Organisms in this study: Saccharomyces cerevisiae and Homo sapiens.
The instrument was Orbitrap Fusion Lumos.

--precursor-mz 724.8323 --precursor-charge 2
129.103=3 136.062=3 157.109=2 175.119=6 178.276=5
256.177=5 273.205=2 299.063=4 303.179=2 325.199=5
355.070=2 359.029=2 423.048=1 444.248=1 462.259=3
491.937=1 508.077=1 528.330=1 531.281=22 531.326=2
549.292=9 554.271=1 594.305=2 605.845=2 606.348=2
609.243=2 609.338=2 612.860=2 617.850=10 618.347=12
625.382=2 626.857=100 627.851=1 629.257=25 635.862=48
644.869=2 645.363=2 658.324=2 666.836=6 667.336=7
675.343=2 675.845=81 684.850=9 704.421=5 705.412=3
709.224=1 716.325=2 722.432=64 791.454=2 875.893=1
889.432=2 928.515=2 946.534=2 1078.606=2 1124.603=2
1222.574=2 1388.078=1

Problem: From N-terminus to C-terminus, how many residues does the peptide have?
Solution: 11 amino acid residues.

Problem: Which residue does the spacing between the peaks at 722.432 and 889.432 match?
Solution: The spacing comes out at 167.000. That corresponds to serine (S) with phosphorylation, residue mass 166.998.

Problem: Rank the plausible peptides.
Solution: {"RVS[+79.9663]HS[+79.9663]PPPKQR": "confident"}

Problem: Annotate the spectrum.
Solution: 157.109 is y1-H2O | 175.119 is y1 | 256.177 is b2 | 303.179 is y2 | 325.199 is b3-H3PO4 | 462.259 is b4-H3PO4 | 528.330 is y4 | 625.382 is y5 | 629.257 is b5-H3PO4 | 675.845 is precursor-H3PO4^2 | 705.412 is y6-NH3 | 709.224 is b5-H2O | 716.325 is precursor-NH3^2 | 722.432 is y6 | 791.454 is y7-H3PO4 | 889.432 is y7 | 928.515 is y8-H3PO4